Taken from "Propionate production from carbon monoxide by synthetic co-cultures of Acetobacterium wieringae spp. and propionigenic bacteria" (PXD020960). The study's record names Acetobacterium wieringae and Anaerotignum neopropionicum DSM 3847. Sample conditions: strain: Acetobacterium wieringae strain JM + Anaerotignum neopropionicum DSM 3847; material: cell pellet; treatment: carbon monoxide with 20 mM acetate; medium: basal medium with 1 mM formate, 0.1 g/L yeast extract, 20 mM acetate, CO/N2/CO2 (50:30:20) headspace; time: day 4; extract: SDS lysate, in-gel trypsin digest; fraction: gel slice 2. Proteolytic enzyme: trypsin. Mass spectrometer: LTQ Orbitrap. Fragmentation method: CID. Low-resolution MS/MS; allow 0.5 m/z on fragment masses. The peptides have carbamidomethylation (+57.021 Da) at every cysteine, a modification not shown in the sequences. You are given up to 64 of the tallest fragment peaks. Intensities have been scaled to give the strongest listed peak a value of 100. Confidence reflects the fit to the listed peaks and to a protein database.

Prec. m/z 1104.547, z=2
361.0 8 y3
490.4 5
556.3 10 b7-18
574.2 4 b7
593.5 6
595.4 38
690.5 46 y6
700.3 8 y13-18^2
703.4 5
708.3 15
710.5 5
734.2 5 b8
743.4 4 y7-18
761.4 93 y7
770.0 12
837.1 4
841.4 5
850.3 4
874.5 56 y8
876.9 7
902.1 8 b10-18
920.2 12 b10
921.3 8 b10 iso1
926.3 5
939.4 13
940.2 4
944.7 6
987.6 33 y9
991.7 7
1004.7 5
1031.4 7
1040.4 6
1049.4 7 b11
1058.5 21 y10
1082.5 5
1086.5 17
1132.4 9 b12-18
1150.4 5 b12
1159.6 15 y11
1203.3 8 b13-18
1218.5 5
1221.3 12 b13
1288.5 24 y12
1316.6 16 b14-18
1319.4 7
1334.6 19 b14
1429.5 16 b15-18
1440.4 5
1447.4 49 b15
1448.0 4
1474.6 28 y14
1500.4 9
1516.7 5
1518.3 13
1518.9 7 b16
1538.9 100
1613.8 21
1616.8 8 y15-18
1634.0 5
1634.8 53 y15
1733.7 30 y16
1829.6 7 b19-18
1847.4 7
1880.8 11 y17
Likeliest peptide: AGAGAFVCGEETALIASLEGER
P(correct): 90%
Modifications: only the fixed ones | Chemical formula: C93H150N26O34S | Calculated mass: 2207.0528 Da | Cleavages seen: 12 of 21 | Precursor neutral mass: 2207.079 Da